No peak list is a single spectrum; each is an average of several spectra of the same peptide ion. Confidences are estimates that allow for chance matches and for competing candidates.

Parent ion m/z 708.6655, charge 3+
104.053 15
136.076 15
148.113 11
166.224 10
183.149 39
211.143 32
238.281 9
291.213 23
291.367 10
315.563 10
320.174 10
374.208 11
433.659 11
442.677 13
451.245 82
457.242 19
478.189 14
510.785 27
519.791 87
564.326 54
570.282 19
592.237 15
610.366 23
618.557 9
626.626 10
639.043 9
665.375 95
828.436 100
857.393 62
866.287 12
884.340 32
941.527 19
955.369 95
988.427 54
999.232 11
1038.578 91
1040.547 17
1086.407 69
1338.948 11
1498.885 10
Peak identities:
mz,ion
104.053,imm(M)
136.076,imm(Y)
183.149,int(PL-CO)
211.143,int(PL)
291.213,y(1)+
374.208,int(PLY)
451.245,y(2)+
457.242,b(3)+
510.785,y(7)-H2O++
519.791,y(7)++
564.326,y(3)+
570.282,b(4)-H2O+
665.375,y(4)+
828.436,y(5)+
857.393,b(7)-H3PO4+
884.340,b(6)+
941.527,y(6)+
955.369,b(7)+
988.427,b(8)-H3PO4+
1038.578,y(7)+
1086.407,b(8)+
Best hit: (itraq4)-QPSMS(ph)EAMPLYTLC(cam)K(itraq4)
Probability correct: 0.70
Lower-ranked matches: (itraq4)-QPS(ph)MSEAMPLYTLC(cam)K(itraq4), 0.25
Positional isomers that this scan does not fully resolve.
Protein: RNA polymerase II subunit A C-terminal domain phosphatase (Ctdp1, Q7TSG2)
Location: 828-842

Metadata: Species of origin: Mus musculus. The spectra were recorded with HCD fragmentation.